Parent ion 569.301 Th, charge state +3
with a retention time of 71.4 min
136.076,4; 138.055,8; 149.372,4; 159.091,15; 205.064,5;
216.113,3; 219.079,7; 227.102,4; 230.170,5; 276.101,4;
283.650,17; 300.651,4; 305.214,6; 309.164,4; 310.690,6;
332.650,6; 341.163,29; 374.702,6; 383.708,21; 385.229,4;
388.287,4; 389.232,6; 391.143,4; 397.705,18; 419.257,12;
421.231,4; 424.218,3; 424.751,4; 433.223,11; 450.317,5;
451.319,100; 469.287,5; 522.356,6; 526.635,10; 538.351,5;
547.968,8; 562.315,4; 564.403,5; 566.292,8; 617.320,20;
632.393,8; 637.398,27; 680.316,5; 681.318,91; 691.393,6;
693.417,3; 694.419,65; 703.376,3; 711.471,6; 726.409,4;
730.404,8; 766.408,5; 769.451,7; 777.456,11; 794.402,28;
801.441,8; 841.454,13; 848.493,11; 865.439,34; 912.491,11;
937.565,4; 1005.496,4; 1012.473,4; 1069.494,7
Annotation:
  451.32 y1
  637.40 y2
  694.42 y3
  841.45 y4
  421.23 y4²⁺
  912.49 y5
  419.26 b1
  566.29 b2
  681.32 b3
  794.40 b4
  865.44 b5
  1012.47 b6
  1069.49 b7
  310.69 y2-NH3²⁺
  777.46 y4-CH4SO
  389.23 y4-CH4SO²⁺
  848.49 y5-CH4SO
  617.32 b3-CH4SO
  730.40 b4-CH4SO
  801.44 b5-CH4SO
  1005.50 b7-CH4SO
  766.41 a4
  547.97 precursor-CH4SO³⁺
  205.06 internal-M[Oxidation]G
  219.08 internal-AM[Oxidation]
  276.10 internal-AM[Oxidation]G
  391.14 internal-M[Oxidation]GW
  159.09 imm. W
  305.21 whole tag
Rank 1: [TMTpro]-NM[Oxidation]DIAM[Oxidation]GWK[TMTpro] (confidence 0.99)
PTMs: a TMTpro tag on the N-terminus, oxidation on M2, oxidation on M6 and a TMTpro tag on K9 | Chemical formula: C62[13C]14H122N14[15N]4O21S2 | Matched intensity: 68% | Cleavages seen: 8 of 8 | Source protein: tRNA methyltransferase 10 homolog C (TRMT10C, Q7L0Y3) | Protein's organism: Homo sapiens | Order not shown by the fragments: none

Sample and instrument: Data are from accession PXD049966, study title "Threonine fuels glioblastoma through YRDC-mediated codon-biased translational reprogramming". The sample analysed here came from Homo sapiens. Experimental condition: strain: GSC456; material: glioblastoma stem cells; health: glioblastoma; fraction: 04. Cleaved with trypsin. The instrument in this experiment was Orbitrap Fusion Lumos; ions were fragmented by HCD.